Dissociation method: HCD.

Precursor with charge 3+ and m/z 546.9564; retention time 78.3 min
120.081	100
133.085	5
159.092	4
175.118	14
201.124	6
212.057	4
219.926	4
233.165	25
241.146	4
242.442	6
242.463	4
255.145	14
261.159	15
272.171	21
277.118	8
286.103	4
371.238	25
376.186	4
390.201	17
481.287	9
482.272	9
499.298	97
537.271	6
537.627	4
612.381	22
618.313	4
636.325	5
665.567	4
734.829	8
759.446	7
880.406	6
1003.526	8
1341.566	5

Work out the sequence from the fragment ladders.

From precursor m/z 546.9564 and charge 3+, the neutral mass comes to 1637.847 Da.

y ions: C-terminus first, starting mass water plus a proton (19.018):
y1 175.118: +156.100 = R
y2 272.171: +97.053 = P
y3 371.238: +99.067 = V
y4 499.298: +128.060 = Q
y5 612.381: +113.083 = L/I
y6 759.446: +147.065 = F
y8 1003.526: +244.080 = a gap that could be D + E, or M(+15.99) + P
From the end of the y ladder to the whole peptide (MH+): 635.33 = a stretch that the mass alone does not identify

b fragments, read from the N-terminus, starting with one proton (1.007):
b2 261.159: +260.152 = a gap that could be F + L/I
b3 390.201: +129.042 = E
b4 537.271: +147.070 = F
b? 880.406: +343.135 = a stretch that the mass alone does not identify

Across the two ladders, b 537.271 to the complement of y 1003.526: 99.06 = V

Combined: [260.152]EFV[244.080]FLQVPR. These steps give only the mass of each gap. Each L may be isoleucine.

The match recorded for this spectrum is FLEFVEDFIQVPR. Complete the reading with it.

260.152 = FL (calculated 260.152)
244.080 = ED (calculated 244.070)
Its calculated mass is 1637.845 Da, and the precursor gives 1637.847.

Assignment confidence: firm, 99%
Explained peaks:
imm F	120.081
y_1	175.118
a_2	233.165
y_2-NH3	255.145
b_2	261.159
y_2	272.171
internal EF	277.118
y_3	371.238
internal EFV	376.186
b_3	390.201
y_4-H2O	481.287
y_4-NH3	482.272
y_4	499.298
b_4	537.271
y_5	612.381
y_6	759.446
b_7	880.406
y_8	1003.526